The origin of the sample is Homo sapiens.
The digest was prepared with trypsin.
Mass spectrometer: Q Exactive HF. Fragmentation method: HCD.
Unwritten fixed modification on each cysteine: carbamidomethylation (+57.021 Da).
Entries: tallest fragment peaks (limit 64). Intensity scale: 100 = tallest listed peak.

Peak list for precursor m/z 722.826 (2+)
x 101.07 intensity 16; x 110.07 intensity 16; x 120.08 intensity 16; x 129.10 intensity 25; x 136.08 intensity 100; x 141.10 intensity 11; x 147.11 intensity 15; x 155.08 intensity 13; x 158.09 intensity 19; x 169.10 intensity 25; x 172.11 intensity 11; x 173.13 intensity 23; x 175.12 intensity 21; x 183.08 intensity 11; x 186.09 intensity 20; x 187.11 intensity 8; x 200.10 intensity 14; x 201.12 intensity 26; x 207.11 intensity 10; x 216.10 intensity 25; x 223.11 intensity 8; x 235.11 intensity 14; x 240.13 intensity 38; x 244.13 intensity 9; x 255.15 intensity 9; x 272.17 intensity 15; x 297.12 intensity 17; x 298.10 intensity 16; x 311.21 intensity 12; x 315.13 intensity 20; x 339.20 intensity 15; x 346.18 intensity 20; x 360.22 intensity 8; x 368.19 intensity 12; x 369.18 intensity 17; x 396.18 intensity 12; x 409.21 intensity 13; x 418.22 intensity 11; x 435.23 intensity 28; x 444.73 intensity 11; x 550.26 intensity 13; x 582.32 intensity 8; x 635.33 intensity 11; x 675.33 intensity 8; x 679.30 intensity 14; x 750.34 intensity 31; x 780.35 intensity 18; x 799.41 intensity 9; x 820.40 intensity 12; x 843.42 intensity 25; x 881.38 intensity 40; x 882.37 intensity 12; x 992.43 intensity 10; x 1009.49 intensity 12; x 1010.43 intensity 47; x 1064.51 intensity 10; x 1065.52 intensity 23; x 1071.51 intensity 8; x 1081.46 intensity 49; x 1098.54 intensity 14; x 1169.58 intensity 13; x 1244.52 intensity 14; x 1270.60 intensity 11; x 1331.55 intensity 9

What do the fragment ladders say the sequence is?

The 2+ precursor ion, m/z 722.826, has neutral mass 1443.637 Da.

The y series is read from the C-terminus and starts from water plus a proton (19.018):
y1 175.12: +156.10 = R
y2 272.17: +97.05 = P
y3 435.23: +163.06 = Y
y4 550.26: +115.03 = D
y5 679.30: +129.04 = E
y6 750.34: +71.04 = A
y7 881.38: +131.04 = M
y9 1081.46: +200.08 = a gap that could be A + E
y10 1244.52: +163.06 = Y
y11 1331.55: +87.03 = S
From the end of the y ladder to the whole peptide (MH+): 113.09 = L/I

From these steps alone: LSY[200.08]MAEDYPR. Read L as L or I.

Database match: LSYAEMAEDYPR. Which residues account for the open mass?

The gap of 200.08 is AE, calculated 200.080.
The peptide's calculated mass is 1443.634 Da.

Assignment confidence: 99%
Peak identities:
Imm-Y	136.08
y1-NH3	158.09
a2	173.13
y1	175.12
b2	201.12
internal YA-CO	207.11
internal YA	235.11
y2-NH3	255.15
y2	272.17
b3-H2O	346.18
y3	435.23
y4	550.26
y5	679.30
y6	750.34
y7	881.38
y9	1081.46
y10	1244.52
y11	1331.55